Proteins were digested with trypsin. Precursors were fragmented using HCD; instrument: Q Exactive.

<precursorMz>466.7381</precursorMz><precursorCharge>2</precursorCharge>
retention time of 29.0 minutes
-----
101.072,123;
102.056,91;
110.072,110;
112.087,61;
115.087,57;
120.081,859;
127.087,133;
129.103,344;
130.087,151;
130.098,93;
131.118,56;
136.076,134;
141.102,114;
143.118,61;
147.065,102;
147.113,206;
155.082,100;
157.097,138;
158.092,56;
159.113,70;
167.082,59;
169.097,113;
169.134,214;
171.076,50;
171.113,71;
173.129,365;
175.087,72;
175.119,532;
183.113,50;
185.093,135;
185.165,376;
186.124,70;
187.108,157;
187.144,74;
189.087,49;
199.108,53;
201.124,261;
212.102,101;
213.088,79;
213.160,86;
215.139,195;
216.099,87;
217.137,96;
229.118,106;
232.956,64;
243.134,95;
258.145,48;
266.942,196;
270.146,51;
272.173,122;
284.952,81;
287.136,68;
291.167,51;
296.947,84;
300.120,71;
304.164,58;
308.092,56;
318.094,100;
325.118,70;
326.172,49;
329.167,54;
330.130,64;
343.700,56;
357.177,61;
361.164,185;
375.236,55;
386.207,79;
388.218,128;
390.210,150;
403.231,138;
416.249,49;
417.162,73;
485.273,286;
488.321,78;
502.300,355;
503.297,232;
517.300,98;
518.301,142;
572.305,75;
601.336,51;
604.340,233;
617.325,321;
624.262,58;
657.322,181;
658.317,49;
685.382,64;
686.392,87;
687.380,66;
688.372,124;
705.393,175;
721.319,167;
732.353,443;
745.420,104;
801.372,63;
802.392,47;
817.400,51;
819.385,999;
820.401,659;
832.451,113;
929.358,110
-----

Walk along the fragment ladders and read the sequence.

In neutral form, the 2+ precursor at m/z 466.7381 has a mass of 931.462 Da.

Series: y; read from: C-terminus; start: water plus a proton (19.018):
y1 175.119: +156.101 = R
y2 304.164: +129.045 = E
y3 403.231: +99.067 = V
y4 502.300: +99.069 = V
y5 617.325: +115.025 = D
y6 732.353: +115.028 = D
y7 819.385: +87.032 = S
End of the y ladder to MH+: 113.08 = L/I

So the match is ISDDVVER, and its mass works out to 931.461 Da. Telling L from I takes more than these masses.

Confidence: 99%
Identified fragments: {"175.119": "y1", "304.164": "y2", "403.231": "y3", "502.300": "y4", "617.325": "y5", "732.353": "y6", "819.385": "y7", "201.124": "b2", "158.092": "y1-NH3", "287.136": "y2-NH3", "386.207": "y3-NH3", "485.273": "y4-NH3", "801.372": "y7-H2O", "183.113": "b2-H2O", "173.129": "a2", "318.094": "internal-SDD", "330.130": "internal-DDV", "417.162": "internal-SDDV", "102.056": "immonium E", "112.087": "immonium R-NH3"}